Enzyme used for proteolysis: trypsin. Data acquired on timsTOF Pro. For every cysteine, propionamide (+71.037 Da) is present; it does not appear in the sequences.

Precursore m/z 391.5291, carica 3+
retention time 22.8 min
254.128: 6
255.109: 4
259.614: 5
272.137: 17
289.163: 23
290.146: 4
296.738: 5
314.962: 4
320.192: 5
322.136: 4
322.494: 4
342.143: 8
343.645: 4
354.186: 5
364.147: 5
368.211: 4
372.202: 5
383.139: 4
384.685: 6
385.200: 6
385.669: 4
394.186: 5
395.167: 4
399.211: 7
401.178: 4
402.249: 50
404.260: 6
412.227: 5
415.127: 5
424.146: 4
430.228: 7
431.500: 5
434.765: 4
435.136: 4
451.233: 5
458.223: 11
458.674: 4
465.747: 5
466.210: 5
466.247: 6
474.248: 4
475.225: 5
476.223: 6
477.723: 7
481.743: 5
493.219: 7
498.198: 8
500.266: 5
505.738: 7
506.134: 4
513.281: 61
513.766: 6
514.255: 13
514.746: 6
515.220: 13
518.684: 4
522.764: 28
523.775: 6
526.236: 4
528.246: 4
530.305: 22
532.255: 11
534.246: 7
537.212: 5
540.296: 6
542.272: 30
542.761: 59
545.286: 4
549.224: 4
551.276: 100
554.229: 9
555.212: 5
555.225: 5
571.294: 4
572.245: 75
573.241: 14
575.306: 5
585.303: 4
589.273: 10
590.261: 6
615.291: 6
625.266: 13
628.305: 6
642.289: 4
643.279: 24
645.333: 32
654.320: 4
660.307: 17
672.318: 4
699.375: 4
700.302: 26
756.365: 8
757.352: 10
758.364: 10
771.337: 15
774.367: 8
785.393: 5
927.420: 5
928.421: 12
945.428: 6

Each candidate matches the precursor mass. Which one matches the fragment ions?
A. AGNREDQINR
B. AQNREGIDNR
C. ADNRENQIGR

Chosen: A (AGNREDQINR).

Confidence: 99%
Peak identities: 272.137 -> y2-NH3; 289.163 -> y2; 399.211 -> b4; 401.178 -> int(RED); 402.249 -> y3; 465.747 -> y7++; 513.281 -> y4-NH3; 513.766 -> y8-H2O++; 514.255 -> y8-NH3++; 515.220 -> int(NRED); 522.764 -> y8++; 528.246 -> b5; 530.305 -> y4; 542.272 -> y9-H2O++; 542.761 -> y9-NH3++; 551.276 -> y9++; 625.266 -> b6-H2O; 628.305 -> y5-NH3; 643.279 -> b6; 645.333 -> y5; 756.365 -> y6-H2O; 757.352 -> y6-NH3; 771.337 -> b7; 774.367 -> y6